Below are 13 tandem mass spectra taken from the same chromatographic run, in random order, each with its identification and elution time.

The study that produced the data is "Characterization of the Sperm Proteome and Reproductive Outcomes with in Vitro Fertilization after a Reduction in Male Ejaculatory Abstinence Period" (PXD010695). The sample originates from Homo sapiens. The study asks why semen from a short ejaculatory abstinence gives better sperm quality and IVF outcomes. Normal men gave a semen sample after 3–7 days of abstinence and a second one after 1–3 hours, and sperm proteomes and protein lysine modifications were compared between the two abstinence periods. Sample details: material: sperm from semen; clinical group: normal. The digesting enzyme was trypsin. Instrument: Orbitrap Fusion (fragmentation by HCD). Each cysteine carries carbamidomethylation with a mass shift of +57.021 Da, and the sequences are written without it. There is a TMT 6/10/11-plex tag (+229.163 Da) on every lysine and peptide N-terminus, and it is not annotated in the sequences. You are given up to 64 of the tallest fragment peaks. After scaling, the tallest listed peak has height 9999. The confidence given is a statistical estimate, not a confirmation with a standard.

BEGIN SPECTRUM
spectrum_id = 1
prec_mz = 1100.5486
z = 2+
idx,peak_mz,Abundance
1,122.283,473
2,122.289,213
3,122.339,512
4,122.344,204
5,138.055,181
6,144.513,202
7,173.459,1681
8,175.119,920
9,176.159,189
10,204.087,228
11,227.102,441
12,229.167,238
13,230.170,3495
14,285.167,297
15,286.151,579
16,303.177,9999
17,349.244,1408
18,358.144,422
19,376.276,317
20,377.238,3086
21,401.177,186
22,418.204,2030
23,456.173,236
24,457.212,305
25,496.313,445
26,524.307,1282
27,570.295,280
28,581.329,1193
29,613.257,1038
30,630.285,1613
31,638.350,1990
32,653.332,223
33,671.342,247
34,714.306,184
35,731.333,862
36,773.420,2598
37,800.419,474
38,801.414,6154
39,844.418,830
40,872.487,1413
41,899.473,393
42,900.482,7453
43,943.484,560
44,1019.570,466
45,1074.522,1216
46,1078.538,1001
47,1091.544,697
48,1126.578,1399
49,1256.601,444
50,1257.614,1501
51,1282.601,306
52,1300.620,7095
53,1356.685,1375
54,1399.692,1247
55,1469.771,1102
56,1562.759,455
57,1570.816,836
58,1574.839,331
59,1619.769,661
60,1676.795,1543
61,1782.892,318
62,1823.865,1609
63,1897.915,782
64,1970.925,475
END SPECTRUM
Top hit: FFGGYVPEMVLTPDDQR
Probability: 99%
Assignments:
- y1, 175.12
- internal PE, 227.10
- intact tag, 230.17
- y2-18, 285.17
- y2-17, 286.15
- y2, 303.18
- a1, 349.24
- internal PEM, 358.14
- b1, 377.24
- y3-17, 401.18
- y3, 418.20
- internal PDDQ, 456.17
- internal VPEM, 457.21
- a2, 496.31
- b2, 524.31
- internal PEMVL, 570.30
- b3, 581.33
- y5-17, 613.26
- y5, 630.29
- b4, 638.35
- internal PEMVLT, 671.34
- y6-17, 714.31
- y6, 731.33
- a5, 773.42
- b5, 801.41
- y7, 844.42
- a6, 872.49
- b6, 900.48
- y8, 943.48
- y9, 1074.52
- precursor-18^2, 1091.54
- b8, 1126.58
- b9, 1257.61
- y11-18, 1282.60
- y11, 1300.62
- b10, 1356.69
- y12, 1399.69
- b11, 1469.77
- y13, 1562.76
- b12, 1570.82
- y14, 1619.77
- y15, 1676.80
- b14, 1782.89
- y16, 1823.87
- b15, 1897.92
Retention time: 34.3 min

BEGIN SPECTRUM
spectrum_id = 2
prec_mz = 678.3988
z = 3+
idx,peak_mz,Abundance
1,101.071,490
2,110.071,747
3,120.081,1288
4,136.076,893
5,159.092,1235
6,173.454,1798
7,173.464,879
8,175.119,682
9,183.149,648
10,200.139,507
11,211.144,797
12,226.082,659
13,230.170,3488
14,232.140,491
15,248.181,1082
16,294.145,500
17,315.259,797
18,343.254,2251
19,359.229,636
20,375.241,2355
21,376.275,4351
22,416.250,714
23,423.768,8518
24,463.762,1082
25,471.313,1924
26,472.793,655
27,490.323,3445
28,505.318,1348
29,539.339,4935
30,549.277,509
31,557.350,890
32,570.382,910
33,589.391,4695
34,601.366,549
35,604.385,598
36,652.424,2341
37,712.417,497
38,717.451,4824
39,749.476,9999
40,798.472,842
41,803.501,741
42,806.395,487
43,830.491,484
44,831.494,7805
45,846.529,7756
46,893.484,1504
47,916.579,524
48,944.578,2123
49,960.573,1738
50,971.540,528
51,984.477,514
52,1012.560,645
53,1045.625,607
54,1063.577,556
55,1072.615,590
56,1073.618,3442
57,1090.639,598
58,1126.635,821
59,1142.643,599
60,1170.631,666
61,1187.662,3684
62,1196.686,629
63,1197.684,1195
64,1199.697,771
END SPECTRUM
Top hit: IFVQNLENPPLYK
Probability: 99%
Assignments:
- Q immonium, 101.07
- F immonium, 120.08
- Y immonium, 136.08
- internal PL-28, 183.15
- internal PL, 211.14
- intact tag, 230.17
- a1, 315.26
- b1, 343.25
- y4^2, 375.24
- y1, 376.28
- y5^2, 423.77
- b2, 490.32
- y2, 539.34
- b3, 589.39
- y3, 652.42
- b4, 717.45
- y4, 749.48
- a5, 803.50
- b5, 831.49
- y5, 846.53
- a6, 916.58
- b6, 944.58
- y6, 960.57
- a7, 1045.63
- b7, 1073.62
- b8-17, 1170.63
- b8, 1187.66
Retention time: 32.0 min

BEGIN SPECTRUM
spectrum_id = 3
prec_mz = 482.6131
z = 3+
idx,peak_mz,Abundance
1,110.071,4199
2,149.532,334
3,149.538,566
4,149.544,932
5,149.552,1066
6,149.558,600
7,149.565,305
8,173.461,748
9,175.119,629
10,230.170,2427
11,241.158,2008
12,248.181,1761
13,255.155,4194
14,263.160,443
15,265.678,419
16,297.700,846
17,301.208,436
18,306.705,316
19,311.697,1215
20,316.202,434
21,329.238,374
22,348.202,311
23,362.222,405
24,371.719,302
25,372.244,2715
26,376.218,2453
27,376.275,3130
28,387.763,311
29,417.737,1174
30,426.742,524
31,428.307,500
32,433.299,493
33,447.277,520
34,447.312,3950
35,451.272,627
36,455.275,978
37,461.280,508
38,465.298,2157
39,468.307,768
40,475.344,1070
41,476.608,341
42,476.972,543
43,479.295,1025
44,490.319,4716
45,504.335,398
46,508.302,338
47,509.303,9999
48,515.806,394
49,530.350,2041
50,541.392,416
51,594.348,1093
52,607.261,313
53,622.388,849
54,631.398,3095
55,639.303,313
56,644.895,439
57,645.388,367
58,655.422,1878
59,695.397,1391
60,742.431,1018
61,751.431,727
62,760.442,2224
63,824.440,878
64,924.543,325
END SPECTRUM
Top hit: AAHIETM(+15.99)AK
Probability: 99%
Assignments:
- H immonium, 110.07
- intact tag, 230.17
- b3^2, 255.16
- b1, 301.21
- b4^2, 311.70
- y4-64^2, 316.20
- y4^2, 348.20
- b2, 372.24
- b5^2, 376.22
- y1, 376.28
- b6-18^2, 417.74
- b6^2, 426.74
- y2, 447.31
- precursor-64^3, 461.28
- precursor-18^3, 476.61
- b3, 509.30
- y3-64, 530.35
- y3, 594.35
- b4, 622.39
- y4-64, 631.40
- y4, 695.40
- b5, 751.43
- y5-64, 760.44
- y5, 824.44
Retention time: 12.3 min

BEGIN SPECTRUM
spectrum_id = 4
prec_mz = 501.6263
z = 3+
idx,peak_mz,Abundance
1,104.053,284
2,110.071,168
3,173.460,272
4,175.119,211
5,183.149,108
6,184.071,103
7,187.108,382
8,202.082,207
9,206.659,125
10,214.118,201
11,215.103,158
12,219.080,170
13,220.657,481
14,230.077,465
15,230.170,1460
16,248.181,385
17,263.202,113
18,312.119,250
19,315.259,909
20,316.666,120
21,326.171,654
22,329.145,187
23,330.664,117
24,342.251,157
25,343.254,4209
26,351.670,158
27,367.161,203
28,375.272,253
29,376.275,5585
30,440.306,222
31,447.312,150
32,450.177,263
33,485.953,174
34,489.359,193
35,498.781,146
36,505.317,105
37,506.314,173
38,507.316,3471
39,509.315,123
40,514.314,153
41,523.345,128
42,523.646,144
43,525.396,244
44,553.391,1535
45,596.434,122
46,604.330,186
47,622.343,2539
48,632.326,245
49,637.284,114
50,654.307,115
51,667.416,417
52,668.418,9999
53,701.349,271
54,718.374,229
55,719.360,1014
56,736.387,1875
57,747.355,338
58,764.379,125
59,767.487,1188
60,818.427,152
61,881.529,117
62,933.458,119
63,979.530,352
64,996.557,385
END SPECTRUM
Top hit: IPLDVNDMK
Probability: 99%
Assignments:
- M immonium, 104.05
- internal DV-28, 187.11
- internal ND-28, 202.08
- internal VN, 214.12
- internal DV, 215.10
- internal ND, 230.08
- intact tag, 230.17
- a1, 315.26
- internal PLD, 326.17
- internal DVN, 329.15
- b1, 343.25
- y1, 376.28
- b2, 440.31
- y2, 507.32
- a3, 525.40
- b3, 553.39
- y3-18, 604.33
- y3, 622.34
- internal PLDVND, 654.31
- b4, 668.42
- y4-18, 718.37
- y4-17, 719.36
- y4, 736.39
- b5, 767.49
- y5-17, 818.43
- b6, 881.53
- y6-17, 933.46
- b7-17, 979.53
- b7, 996.56
Retention time: 27.7 min

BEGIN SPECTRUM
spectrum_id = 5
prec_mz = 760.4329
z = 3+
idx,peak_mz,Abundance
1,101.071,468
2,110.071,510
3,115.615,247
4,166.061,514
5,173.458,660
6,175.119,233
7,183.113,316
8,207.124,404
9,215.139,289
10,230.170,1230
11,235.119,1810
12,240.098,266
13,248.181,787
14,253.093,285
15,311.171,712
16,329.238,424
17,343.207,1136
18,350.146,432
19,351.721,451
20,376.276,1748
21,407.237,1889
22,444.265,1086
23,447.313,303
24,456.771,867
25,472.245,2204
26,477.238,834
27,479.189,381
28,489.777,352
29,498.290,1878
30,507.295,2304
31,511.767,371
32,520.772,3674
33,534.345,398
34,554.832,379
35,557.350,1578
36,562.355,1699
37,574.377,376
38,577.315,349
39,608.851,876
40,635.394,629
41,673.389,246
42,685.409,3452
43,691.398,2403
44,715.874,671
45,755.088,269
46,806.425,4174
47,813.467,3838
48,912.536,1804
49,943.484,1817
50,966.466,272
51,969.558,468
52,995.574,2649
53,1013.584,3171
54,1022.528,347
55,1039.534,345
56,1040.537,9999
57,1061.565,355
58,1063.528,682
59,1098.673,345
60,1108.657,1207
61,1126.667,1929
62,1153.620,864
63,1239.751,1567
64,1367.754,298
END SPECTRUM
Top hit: VDLQQVTIIPHDEWK
Probability: 99%
Assignments:
- Q immonium, 101.07
- H immonium, 110.07
- internal PH-28, 207.12
- internal TI, 215.14
- intact tag, 230.17
- internal PH, 235.12
- internal HD, 253.09
- b1, 329.24
- internal PHD, 350.15
- y1, 376.28
- b2, 444.27
- y5^2, 472.25
- internal PHDE, 479.19
- y6-18^2, 511.77
- y6^2, 520.77
- b3, 557.35
- y2, 562.36
- y7^2, 577.32
- y3-18, 673.39
- b4, 685.41
- y3, 691.40
- y4, 806.43
- b5, 813.47
- b6, 912.54
- y5, 943.48
- b7-18, 995.57
- b7, 1013.58
- y6-18, 1022.53
- y6, 1040.54
- a8, 1098.67
- b8-18, 1108.66
- b8, 1126.67
- y7, 1153.62
- b9, 1239.75
- y9, 1367.75
Retention time: 29.3 min

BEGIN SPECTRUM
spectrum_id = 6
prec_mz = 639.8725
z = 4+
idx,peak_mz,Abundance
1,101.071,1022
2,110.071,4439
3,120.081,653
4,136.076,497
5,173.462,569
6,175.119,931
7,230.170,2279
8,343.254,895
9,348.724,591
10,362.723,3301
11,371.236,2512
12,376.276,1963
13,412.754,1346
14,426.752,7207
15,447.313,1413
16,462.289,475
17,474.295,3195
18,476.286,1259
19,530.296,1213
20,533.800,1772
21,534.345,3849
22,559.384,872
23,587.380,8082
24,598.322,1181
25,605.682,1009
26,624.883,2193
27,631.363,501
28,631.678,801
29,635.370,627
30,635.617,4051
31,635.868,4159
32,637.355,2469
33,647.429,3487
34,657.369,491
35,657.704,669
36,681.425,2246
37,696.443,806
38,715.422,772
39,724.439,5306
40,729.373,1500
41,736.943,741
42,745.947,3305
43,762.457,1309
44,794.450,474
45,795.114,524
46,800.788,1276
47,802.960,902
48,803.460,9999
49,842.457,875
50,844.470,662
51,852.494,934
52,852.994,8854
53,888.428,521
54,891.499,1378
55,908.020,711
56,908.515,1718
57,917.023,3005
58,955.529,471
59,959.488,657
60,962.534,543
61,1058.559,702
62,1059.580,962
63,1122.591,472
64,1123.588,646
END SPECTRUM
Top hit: IMIHQVDELKEDISAK
Probability: 99%
Assignments:
- Q immonium, 101.07
- H immonium, 110.07
- intact tag, 230.17
- b1, 343.25
- b4^2, 362.72
- y1, 376.28
- b5^2, 426.75
- y2, 447.31
- b2, 474.30
- b6^2, 476.29
- b7^2, 533.80
- y3, 534.35
- a3, 559.38
- b3, 587.38
- b8^2, 598.32
- y7^2, 624.88
- precursor-18^4, 635.37
- precursor-17^4, 635.62
- precursor-17^4+i, 635.87
- b12^3, 637.36
- y4, 647.43
- y13^3, 657.37
- y13^3+i, 657.70
- y8^2, 681.43
- a4, 696.44
- internal DELK, 715.42
- b4, 724.44
- y9-18^2, 736.94
- y9^2, 745.95
- y5, 762.46
- y10-18^2, 794.45
- y10^2, 803.46
- b5, 852.49
- y11^2, 852.99
- y6, 891.50
- y12-18^2, 908.02
- y12-17^2, 908.52
- y12^2, 917.02
- b12^2, 955.53
Retention time: 30.0 min

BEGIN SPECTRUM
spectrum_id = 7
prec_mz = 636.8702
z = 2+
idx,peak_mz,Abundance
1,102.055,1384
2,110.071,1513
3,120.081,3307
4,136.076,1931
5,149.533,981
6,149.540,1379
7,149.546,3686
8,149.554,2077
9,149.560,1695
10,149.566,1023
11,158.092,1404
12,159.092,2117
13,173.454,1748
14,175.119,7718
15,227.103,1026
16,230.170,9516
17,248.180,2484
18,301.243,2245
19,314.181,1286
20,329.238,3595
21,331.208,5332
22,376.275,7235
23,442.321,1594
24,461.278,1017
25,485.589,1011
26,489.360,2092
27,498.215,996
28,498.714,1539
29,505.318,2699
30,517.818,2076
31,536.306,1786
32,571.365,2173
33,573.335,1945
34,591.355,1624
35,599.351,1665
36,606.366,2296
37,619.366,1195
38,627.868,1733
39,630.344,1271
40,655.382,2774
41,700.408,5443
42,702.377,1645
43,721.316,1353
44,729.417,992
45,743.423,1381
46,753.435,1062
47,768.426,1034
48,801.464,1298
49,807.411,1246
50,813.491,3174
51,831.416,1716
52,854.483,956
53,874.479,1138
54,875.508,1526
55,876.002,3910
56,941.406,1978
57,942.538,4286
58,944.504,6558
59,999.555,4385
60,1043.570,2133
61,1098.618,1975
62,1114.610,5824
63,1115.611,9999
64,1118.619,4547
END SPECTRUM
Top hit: VLEELEGVR
Probability: 99%
Assignments:
- E immonium, 102.06
- y1-17, 158.09
- y1, 175.12
- intact tag, 230.17
- a1, 301.24
- y3-17, 314.18
- b1, 329.24
- y3, 331.21
- b2, 442.32
- b3, 571.37
- y5, 573.34
- precursor-18^2, 627.87
- b4, 700.41
- y6, 702.38
- b5, 813.49
- y7, 831.42
- b6, 942.54
- y8, 944.50
- b7, 999.56
- b8, 1098.62
Retention time: 28.8 min

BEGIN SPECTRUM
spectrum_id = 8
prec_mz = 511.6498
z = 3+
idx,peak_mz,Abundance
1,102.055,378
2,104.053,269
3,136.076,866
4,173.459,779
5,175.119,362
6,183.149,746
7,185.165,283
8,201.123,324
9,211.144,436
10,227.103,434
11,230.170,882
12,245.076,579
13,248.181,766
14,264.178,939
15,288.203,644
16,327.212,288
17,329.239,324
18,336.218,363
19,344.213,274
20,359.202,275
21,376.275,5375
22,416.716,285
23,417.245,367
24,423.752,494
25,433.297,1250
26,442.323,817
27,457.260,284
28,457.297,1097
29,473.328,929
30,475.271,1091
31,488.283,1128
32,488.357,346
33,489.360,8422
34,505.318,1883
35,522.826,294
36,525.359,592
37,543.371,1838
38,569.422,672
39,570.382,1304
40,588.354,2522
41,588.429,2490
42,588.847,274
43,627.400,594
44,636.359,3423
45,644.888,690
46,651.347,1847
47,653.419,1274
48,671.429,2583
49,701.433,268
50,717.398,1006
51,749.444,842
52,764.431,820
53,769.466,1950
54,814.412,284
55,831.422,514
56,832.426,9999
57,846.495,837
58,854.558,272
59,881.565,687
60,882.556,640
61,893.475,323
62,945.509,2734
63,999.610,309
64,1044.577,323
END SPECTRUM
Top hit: ASSLEDLVLK
Probability: 99%
Assignments:
- E immonium, 102.06
- internal SL, 201.12
- intact tag, 230.17
- internal ED, 245.08
- y1, 376.28
- b3-18, 457.26
- b3, 475.27
- y2, 489.36
- b4, 588.35
- y3, 588.43
- b5, 717.40
- b6-18, 814.41
- b6, 832.43
- b7, 945.51
- b8, 1044.58
Probably mixed in: VLTPELYAELR, 3+, precursor 511.63. Ions: y1 175.12, y2 288.20, y3 417.25, b2 442.32, y4 488.28, b3 543.37, y5 651.35, y6 764.43, b5 769.47, y7 893.48
Retention time: 31.2 min

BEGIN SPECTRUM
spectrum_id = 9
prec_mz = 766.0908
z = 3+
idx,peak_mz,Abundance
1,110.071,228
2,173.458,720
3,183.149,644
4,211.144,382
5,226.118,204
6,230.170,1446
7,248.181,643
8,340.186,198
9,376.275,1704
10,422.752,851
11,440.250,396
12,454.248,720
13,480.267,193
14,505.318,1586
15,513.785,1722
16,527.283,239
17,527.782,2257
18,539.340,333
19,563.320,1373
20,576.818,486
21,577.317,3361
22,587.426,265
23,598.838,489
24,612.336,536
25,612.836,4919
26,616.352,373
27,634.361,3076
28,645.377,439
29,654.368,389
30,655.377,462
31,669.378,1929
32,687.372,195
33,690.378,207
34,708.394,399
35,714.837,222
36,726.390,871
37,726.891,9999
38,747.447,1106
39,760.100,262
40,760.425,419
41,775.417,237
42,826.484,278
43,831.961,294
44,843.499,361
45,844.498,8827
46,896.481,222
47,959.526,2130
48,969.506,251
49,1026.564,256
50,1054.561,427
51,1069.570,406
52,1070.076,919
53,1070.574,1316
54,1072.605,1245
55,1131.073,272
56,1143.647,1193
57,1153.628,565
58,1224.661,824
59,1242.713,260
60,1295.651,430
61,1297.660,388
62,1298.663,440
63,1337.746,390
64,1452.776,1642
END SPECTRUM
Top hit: KCCFVALDPIEEK
Probability: 99%
Assignments:
- internal PI-28, 183.15
- internal PI, 211.14
- intact tag, 230.17
- internal PIE, 340.19
- y1, 376.28
- y5^2, 422.75
- b3^2, 454.25
- y6^2, 480.27
- y2, 505.32
- b4^2, 527.78
- y8-18^2, 563.32
- b5^2, 577.32
- b1, 587.43
- b6^2, 612.84
- y3-18, 616.35
- y3, 634.36
- b7^2, 669.38
- b8^2, 726.89
- precursor-17^3, 760.43
- b9^2, 775.42
- y5-18, 826.48
- b10^2, 831.96
- y5, 844.50
- b11^2, 896.48
- y6, 959.53
- a4, 1026.56
- b4, 1054.56
- y7, 1072.61
- y8, 1143.65
- b5, 1153.63
- b6, 1224.66
- y9, 1242.71
- b7, 1337.75
- b8, 1452.78
Retention time: 26.7 min

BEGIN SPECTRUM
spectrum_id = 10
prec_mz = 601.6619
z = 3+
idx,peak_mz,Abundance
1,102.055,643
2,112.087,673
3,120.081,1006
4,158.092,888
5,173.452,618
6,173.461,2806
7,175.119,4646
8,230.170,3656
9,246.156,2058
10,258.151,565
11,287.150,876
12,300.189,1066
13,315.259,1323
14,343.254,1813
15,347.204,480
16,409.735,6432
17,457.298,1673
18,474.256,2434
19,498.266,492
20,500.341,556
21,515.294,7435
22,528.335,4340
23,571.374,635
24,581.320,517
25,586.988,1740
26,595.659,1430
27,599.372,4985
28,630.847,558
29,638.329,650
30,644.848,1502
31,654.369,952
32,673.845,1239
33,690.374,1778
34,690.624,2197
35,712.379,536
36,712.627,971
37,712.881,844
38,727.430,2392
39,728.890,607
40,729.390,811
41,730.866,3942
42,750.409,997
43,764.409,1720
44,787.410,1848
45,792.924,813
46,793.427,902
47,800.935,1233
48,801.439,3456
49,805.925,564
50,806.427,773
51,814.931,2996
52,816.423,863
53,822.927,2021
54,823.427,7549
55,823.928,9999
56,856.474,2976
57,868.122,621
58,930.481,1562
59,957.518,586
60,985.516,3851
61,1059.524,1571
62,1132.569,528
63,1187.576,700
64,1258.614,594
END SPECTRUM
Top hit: INAAQEEFRPAATR
Probability: 99%
Assignments:
- E immonium, 102.06
- R-17 immonium, 112.09
- F immonium, 120.08
- y1-17, 158.09
- y1, 175.12
- intact tag, 230.17
- y5^2, 258.15
- a1, 315.26
- b1, 343.25
- y3, 347.20
- y7^2, 409.74
- b2, 457.30
- y8^2, 474.26
- y5-17, 498.27
- a3, 500.34
- y5, 515.29
- b3, 528.34
- a4, 571.37
- precursor-18^3, 595.66
- b4, 599.37
- y11^2, 638.33
- b9^2, 644.85
- y6-17, 654.37
- y12^2, 673.85
- b5, 727.43
- b11^2, 728.89
- b11^2+i, 729.39
- y13^2, 730.87
- b12^2, 764.41
- y7-17, 801.44
- b13-18^2, 805.93
- b13-17^2, 806.43
- b13^2, 814.93
- b6, 856.47
- y8-17, 930.48
- a7, 957.52
- b7, 985.52
- y9-17, 1059.52
- y10-17, 1187.58
- y11-17, 1258.61
Retention time: 18.6 min

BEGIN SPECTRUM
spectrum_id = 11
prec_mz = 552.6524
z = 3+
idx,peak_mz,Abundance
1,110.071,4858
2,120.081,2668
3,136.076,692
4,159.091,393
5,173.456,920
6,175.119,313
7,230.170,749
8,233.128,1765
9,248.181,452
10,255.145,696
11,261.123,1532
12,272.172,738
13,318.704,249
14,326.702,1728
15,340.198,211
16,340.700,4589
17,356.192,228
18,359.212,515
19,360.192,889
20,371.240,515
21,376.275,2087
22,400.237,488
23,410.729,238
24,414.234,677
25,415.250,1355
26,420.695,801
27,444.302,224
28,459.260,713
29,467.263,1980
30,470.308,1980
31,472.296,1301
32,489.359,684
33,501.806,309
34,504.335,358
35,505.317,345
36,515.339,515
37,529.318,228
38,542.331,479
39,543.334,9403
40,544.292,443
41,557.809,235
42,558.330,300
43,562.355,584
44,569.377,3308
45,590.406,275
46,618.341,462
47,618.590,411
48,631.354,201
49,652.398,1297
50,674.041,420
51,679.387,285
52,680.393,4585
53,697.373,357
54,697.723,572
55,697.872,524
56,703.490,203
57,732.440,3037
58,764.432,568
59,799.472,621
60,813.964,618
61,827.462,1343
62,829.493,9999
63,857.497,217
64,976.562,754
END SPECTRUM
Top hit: ELAHFPYVVVPR
Probability: 99%
Assignments:
- H immonium, 110.07
- F immonium, 120.08
- Y immonium, 136.08
- y1, 175.12
- intact tag, 230.17
- internal PY-28, 233.13
- y2-17, 255.15
- internal PY, 261.12
- y2, 272.17
- b4^2, 340.70
- b1, 359.21
- internal PYV, 360.19
- y3, 371.24
- b5^2, 414.23
- y7^2, 415.25
- a2, 444.30
- internal PYVV, 459.26
- y4, 470.31
- b2, 472.30
- a3, 515.34
- b3, 543.33
- b7^2, 544.29
- internal PYVVV, 558.33
- y5, 569.38
- a4, 652.40
- b4, 680.39
- y6, 732.44
- a5, 799.47
- b5, 827.46
- y7, 829.49
- y8, 976.56
Retention time: 27.3 min

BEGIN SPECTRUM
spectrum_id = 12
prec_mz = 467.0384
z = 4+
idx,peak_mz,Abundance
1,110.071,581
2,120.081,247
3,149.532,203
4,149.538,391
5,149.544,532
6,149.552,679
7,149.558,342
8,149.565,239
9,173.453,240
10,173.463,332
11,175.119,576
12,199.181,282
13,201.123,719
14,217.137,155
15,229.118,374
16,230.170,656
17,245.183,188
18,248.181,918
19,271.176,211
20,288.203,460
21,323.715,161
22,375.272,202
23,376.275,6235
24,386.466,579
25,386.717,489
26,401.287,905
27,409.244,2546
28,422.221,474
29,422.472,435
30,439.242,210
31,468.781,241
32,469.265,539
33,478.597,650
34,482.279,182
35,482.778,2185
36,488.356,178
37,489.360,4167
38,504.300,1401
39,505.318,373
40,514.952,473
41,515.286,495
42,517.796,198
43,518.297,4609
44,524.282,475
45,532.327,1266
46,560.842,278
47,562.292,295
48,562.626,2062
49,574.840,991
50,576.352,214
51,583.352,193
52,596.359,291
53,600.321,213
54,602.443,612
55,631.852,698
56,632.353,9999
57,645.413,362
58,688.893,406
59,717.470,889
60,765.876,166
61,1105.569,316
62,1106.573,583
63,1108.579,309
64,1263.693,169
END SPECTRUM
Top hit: DKDFAIDIIK
Probability: 99%
Assignments:
- F immonium, 120.08
- internal ID-28, 201.12
- internal ID, 229.12
- intact tag, 230.17
- y2^2, 245.18
- y1, 376.28
- b3^2, 409.24
- b4^2, 482.78
- y2, 489.36
- b5^2, 518.30
- b6^2, 574.84
- y3, 602.44
- b7^2, 632.35
- b8^2, 688.89
- y4, 717.47
- b7, 1263.69
Retention time: 28.4 min

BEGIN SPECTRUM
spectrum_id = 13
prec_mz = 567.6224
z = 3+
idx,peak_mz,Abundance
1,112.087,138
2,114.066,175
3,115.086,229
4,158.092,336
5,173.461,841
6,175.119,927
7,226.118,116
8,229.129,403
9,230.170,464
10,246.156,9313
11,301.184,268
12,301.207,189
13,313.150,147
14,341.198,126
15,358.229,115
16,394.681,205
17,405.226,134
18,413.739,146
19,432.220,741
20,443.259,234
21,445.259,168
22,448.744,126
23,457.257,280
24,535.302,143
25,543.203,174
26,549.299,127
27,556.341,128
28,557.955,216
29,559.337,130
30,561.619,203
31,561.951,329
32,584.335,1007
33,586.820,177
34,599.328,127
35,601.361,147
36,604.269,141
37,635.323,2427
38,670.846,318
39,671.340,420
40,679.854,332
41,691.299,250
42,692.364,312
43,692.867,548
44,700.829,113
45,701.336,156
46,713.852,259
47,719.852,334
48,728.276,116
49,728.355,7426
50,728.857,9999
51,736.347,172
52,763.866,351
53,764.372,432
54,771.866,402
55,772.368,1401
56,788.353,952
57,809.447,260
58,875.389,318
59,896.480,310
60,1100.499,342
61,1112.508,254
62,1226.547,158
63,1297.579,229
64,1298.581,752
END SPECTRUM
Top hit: AGSRPQSPSGDADAR
Probability: 99%
Assignments:
- R-17 immonium, 112.09
- y1-17, 158.09
- y1, 175.12
- internal PQ, 226.12
- y2-17, 229.13
- intact tag, 230.17
- y2, 246.16
- b4^2, 301.18
- b1, 301.21
- internal PQS, 313.15
- b5-17^2, 341.20
- b2, 358.23
- y8^2, 394.68
- b6-17^2, 405.23
- b6^2, 413.74
- y4, 432.22
- b3, 445.26
- b7-17^2, 448.74
- b7^2, 457.26
- internal PSGDAD, 543.20
- b9^2, 549.30
- precursor-18^3, 561.62
- precursor-17^3, 561.95
- b4-17, 584.34
- b4, 601.36
- y6, 604.27
- b11^2, 635.32
- b12^2, 670.85
- y7, 691.30
- y14^2, 700.83
- y14^2+i, 701.34
- b13^2, 728.36
- b13^2+i, 728.86
- b14^2, 763.87
- b14^2+i, 764.37
- y8, 788.35
- b6-17, 809.45
- y9, 875.39
- b7-17, 896.48
- y11, 1100.50
Retention time: 8.0 min